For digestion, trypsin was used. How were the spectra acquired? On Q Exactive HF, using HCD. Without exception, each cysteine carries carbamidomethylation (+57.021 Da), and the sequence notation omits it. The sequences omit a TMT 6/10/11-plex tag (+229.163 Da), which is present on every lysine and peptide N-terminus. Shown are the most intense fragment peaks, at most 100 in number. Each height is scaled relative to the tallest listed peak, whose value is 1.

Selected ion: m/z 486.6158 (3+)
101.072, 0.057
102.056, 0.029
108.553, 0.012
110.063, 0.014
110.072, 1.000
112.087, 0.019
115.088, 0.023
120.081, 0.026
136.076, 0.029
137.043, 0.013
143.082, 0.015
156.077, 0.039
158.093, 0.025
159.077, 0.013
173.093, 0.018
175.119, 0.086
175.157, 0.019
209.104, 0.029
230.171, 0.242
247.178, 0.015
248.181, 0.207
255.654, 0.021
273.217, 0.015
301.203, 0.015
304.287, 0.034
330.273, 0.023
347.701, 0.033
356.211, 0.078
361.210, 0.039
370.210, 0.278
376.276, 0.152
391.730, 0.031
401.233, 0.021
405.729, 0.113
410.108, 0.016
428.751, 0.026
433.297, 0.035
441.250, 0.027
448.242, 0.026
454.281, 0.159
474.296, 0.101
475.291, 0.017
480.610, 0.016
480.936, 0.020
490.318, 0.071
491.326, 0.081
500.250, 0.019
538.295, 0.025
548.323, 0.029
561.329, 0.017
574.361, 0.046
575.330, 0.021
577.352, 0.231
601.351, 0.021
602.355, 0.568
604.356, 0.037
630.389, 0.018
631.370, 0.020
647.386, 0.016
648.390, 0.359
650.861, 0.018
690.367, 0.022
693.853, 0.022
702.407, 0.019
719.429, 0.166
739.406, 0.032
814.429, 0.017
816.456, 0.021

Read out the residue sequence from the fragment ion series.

The neutral mass calculated from the precursor m/z 486.6158 and charge 3+ is 1456.826 Da.

y-ion series, C-terminus onward, starting at 19.018 (water plus a proton):
y1 376.276: +357.258 = K(+229.16)
y2 490.318: +114.042 = N
y3 577.352: +87.034 = S
y4 648.390: +71.038 = A
y5 719.429: +71.039 = A
From the last y ion up to MH+: 738.40 = an unread stretch

b ions read from the N-terminal end; the starting point is a proton (1.007):
b1 361.210: +360.203 = M with the terminal +229.16
b2 474.296: +113.086 = L/I
b3 602.355: +128.059 = Q

Across the two ladders, b 602.355 to the complement of y 719.429: 137.06 = H

Peptide matched to the spectrum: MLQHAASNK, computed mass 1456.823 Da. Caveat: nothing in these steps tells L from I.

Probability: 99%
Peak identities:
imm H: 110.072
b3: 602.355
y4: 648.390
b4²⁺: 370.210
tag ion: 230.171
y3: 577.352
y5: 719.429
y1: 376.276
b5²⁺: 405.729
b2: 474.296
y2: 490.318
imm Q: 101.072
a3: 574.361
b1: 361.210
HA internal: 209.104
b6²⁺: 441.250
y6²⁺: 428.751
AA-CO internal: 115.088
parent-NH3³⁺: 480.936
y5-NH3: 702.407
parent-H2O³⁺: 480.610
AA internal: 143.082
AS internal: 159.077